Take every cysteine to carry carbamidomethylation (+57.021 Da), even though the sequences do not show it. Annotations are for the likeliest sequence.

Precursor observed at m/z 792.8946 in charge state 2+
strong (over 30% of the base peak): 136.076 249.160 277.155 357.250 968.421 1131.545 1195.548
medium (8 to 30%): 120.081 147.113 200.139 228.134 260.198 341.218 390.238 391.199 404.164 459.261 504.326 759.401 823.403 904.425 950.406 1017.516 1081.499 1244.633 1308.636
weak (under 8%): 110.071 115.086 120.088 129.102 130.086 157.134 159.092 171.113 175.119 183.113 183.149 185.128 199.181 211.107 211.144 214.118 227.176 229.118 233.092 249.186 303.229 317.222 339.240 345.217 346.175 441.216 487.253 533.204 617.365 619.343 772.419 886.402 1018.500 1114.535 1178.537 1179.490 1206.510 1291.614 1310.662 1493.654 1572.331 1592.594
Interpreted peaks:
y1 +K 147.113
y2 +I 260.198
y3 +P 357.250
y5 +DF 619.343
y10 1195.548
y11 +I 1308.636
b2 +YL 277.155
b3 +I 390.238
y1-18 129.102
y1-17 130.086
y3-18 339.240
y8-17 950.406
y11-17 1291.614
b4-18 487.253
a2 249.160
int(PI-28) 183.149
int(LI-28) 199.181
int(PI) 211.144
int(LI) 227.176
int(IN[+0.9840]) 229.118
Imm-F 120.081
Imm-Y 136.076
Possible identities:
- YLIN[+0.9840]LCGMDFPIK: 0.99
Mods: deamidation on N4
Theoretical neutral mass: 1583.7728 Da
Backbone bonds with an ion: 6 of 12
Source protein: Beta-1,3-galactosyl-O-glycosyl-glycoprotein beta-1,6-N-acetylglucosaminyltransferase (GCNT1, Q02742)
Protein positions: 212-224
Protein's organism: Homo sapiens
Order taken from the database: Y1-L2, N4-M8, D9-F10

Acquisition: Species: Homo sapiens. The proteins were cleaved with trypsin. How were the ions fragmented? By HCD.